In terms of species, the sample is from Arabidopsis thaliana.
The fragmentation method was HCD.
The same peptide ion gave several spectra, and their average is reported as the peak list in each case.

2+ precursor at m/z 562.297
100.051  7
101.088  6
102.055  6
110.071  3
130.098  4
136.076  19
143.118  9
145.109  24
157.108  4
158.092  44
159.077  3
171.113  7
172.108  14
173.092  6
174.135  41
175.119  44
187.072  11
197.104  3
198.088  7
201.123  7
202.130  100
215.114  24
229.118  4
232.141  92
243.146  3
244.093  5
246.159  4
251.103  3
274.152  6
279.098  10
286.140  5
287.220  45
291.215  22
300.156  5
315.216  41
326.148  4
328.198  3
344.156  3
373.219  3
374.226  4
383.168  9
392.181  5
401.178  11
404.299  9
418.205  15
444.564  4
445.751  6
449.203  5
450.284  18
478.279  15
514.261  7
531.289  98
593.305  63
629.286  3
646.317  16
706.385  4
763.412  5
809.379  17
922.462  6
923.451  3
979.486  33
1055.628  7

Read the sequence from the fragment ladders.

For precursor m/z 562.297 and charge 2+: neutral mass 1122.579 Da.

Series: y; read from: C-terminus; start: water plus a proton (19.018):
y1 175.119: +156.101 = R
y2 232.141: +57.022 = G
y? 418.205: +186.064 = a gap consistent with W, or A + D, or E + G
y? 531.289: +113.084 = L/I
y? 646.317: +115.028 = D
y? 809.379: +163.062 = Y
y? 922.462: +113.083 = L/I
Gap between the last y ion and the whole peptide (MH+): 201.12 = G with the terminal +144.10

b-ion ladder, read starting at the N-terminus, from a single proton (1.007):
b1 202.130: +201.123 = G with the terminal +144.10
b2 315.216: +113.086 = L/I
b3 478.279: +163.063 = Y
b4 593.305: +115.026 = D
b5 706.385: +113.080 = L/I
b6 763.412: +57.027 = G
The gap from the last b ion to the whole peptide (MH+, less water) is 342.16, which corresponds to a gap consistent with R + W

Across the two ladders, b 763.412 to the complement of y 232.141: 129.04 = E

Answer: the peptide is (itraq4)-GIYDLGEGR, with calculated mass 1122.579 Da. The ladders do not distinguish L from I.

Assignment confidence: high
Marked peaks: imm. E 102.055, imm. Y 136.076, internal LG-CO 143.118, intact tag 145.109, y1-H2O 157.108, y1-NH3 158.092, internal GE-CO 159.077, internal LG 171.113, a1 174.135, y1 175.119, internal GE 187.072, internal DL-CO 201.123, b1 202.130, y2-NH3 215.114, internal DL 229.118, y2 232.141, internal GEG 244.093, internal YD-CO 251.103, internal YD 279.098, internal DLG 286.140, a2 287.220, internal LGE 300.156, b2 315.216, y3-NH3 344.156, internal IYD 392.181, y4-NH3 401.178, y4 418.205, internal YDLG 449.203, a3 450.284, b3 478.279, y5-NH3 514.261, y5 531.289, b4 593.305, y6-NH3 629.286, y6 646.317, b5 706.385, b6 763.412, y7 809.379, y8 922.462, y8 isotope 923.451